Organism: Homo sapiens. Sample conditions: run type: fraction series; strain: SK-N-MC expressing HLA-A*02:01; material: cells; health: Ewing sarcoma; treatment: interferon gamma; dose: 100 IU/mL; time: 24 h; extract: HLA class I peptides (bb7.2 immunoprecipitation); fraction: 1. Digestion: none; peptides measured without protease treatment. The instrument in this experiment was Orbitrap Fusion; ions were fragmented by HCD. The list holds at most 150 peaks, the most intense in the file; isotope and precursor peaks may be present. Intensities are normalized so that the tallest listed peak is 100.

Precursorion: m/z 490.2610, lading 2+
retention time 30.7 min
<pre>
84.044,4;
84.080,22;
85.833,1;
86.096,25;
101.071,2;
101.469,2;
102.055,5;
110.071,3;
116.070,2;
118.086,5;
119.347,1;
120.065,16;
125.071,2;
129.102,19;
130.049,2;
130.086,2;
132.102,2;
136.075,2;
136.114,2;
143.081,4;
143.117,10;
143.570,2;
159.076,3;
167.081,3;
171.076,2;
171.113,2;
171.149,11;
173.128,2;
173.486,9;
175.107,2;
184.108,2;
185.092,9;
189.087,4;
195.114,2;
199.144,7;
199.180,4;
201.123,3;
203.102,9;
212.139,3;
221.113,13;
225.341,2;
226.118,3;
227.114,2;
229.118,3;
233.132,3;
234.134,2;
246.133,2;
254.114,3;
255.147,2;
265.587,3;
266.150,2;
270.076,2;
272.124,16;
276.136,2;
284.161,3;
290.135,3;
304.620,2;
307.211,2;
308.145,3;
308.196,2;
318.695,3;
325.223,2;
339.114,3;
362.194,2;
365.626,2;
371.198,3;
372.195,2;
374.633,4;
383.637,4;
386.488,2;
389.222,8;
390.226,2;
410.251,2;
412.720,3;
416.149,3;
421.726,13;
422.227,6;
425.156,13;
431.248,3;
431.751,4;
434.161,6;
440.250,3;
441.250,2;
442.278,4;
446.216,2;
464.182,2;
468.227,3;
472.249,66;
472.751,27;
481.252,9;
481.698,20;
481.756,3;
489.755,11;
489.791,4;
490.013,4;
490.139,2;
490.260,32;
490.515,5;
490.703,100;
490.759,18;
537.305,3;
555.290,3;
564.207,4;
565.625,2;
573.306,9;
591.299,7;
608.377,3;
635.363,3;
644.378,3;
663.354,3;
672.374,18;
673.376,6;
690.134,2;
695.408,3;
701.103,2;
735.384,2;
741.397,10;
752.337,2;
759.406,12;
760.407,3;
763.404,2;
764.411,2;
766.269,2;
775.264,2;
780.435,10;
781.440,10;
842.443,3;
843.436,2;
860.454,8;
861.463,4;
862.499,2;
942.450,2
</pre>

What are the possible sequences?
KM(+15.99)LPSVSTT
Est. probability: 99%
Could also be: n/a

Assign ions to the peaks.
120.065 [y1]; 221.113 [y2]; 308.145 [y3]; 591.299 [y6]; 276.136 [b2]; 389.222 [b3]; 573.306 [b5]; 672.374 [b6]; 759.406 [b7]; 860.454 [b8]; 102.055 [y1-H2O]; 203.102 [y2-H2O]; 290.135 [y3-H2O]; 212.139 [b2-CH4SO]; 325.223 [b3-CH4SO]; 372.195 [b3-NH3]; 555.290 [b5-H2O]; 608.377 [b6-CH4SO]; 695.408 [b7-CH4SO]; 741.397 [b7-H2O]; 371.198 [b7-H2O(2+)]; 842.443 [b8-H2O]; 421.726 [b8-H2O(2+)]; 644.378 [a6]; 481.252 [precursor-H2O(2+)]; 490.260 [precursor(2+)]; 266.150 [int(PSV-H2O)]; 284.161 [int(PSV)]; 84.080 [immonium K-NH3]; 86.096 [immonium L/I]; 390.226 [b3 isotope]; 422.227 [b8-H2O(2+) isotope]; 481.756 [precursor-H2O(2+) isotope]; 490.759 [precursor(2+) isotope]; 673.376 [b6 isotope]; 760.407 [b7 isotope]; 861.463 [b8 isotope]

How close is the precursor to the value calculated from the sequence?
Error +1.9 ppm vs. calculated m/z 490.2601.

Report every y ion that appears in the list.
y1, y2, y3 and y6.

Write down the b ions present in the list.
b2, b3, b5, b6, b7 and b8.

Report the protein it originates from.
Zinc finger MYM-type protein 1 (ZMYM1, Q5SVZ6), residues 75 to 83.